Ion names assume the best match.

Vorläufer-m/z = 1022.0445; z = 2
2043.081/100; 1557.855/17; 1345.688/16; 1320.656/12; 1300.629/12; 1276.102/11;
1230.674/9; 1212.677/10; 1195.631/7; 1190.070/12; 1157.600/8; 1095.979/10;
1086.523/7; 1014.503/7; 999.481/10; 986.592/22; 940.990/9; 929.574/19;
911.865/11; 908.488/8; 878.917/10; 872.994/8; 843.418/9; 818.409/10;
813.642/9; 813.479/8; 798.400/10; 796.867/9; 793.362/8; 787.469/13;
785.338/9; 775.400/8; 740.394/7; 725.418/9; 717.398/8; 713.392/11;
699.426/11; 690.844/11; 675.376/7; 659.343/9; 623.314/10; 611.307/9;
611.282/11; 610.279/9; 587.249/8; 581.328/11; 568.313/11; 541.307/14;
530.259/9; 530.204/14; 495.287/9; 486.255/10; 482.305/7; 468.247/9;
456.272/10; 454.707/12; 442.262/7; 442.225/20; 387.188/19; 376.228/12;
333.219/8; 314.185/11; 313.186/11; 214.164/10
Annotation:
333.219 → y3
387.188 → b4
468.247 → b5-H2O
486.255 → b5
581.328 → b6-H2O
929.574 → y9
986.592 → y10
1212.677 → y12-H2O
1230.674 → y12
1345.688 → y13
1557.855 → y15
Possible sequences:
1. IGDTVLVDEDGPATILTSVK - probable, 90%
Modified residues: none | Chemical formula: C89H151N21O33 | Intensity explained: 20% | Bonds covered: 7 of 19

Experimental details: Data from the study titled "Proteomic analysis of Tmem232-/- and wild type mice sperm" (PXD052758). The biological material was derived from Mus musculus. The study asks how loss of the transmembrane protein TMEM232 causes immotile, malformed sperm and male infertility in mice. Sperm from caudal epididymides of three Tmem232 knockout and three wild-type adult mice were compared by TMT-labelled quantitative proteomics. Sample conditions: material: sperm from caudal epididymis; time: 8 weeks old; multiplexed genotypes: Tmem232 knockout and wild type. The peptides result from digestion with trypsin. The mass spectrometer was timsTOF Pro. Where isotope peaks gave a fragment's charge, it was converted to its singly charged m/z.